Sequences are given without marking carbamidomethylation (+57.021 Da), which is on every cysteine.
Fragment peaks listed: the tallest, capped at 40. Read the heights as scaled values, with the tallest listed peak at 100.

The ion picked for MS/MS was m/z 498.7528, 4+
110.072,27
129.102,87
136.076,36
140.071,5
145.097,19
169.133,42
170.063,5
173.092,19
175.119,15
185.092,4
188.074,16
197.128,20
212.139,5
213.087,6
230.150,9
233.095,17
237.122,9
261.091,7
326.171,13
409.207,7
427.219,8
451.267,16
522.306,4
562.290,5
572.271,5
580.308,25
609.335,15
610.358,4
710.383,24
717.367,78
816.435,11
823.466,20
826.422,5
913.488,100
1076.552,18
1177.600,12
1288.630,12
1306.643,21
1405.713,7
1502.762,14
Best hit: METKPVETYPVHEYLR
Assignment confidence: secure
Molecular formula: C90H138N22O27S
Calculated monoisotopic mass: 1990.9822 Da
Share of listed intensity explained: 67%
Precursor neutral mass: 1990.982 Da
Stretches of unproven order: M1-E2, T3-K4, Y14-L15
Annotated peaks:
imm(H)	110.07
imm(Y)	136.08
int. PV-CO	169.13
y1	175.12
int. PV	197.13
int. TK-H2O	212.14
int. TK	230.15
a2	233.10
b2	261.09
int. PVE	326.17
int. PVET	427.22
y3	451.27
y4	580.31
y5	717.37
y6	816.44
y7	913.49
y8	1076.55
y9	1177.60
y10-H2O	1288.63
y10	1306.64
y11	1405.71
y12	1502.76

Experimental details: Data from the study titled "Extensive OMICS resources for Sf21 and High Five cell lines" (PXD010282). Species in the dataset: Spodoptera frugiperda and Trichoplusia ni. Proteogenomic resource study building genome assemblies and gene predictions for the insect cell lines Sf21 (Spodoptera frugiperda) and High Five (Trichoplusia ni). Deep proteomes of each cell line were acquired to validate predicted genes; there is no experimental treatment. Sample details: strain: Sf21; material: cells; extract: tryptic peptides, high pH reversed-phase prefractionated; method: MaxQuant Andromeda peak list, HCD FTMS. Proteolysis: trypsin. Peaks come from MaxQuant's processed lists, in which most multiply charged fragments are given as 1+.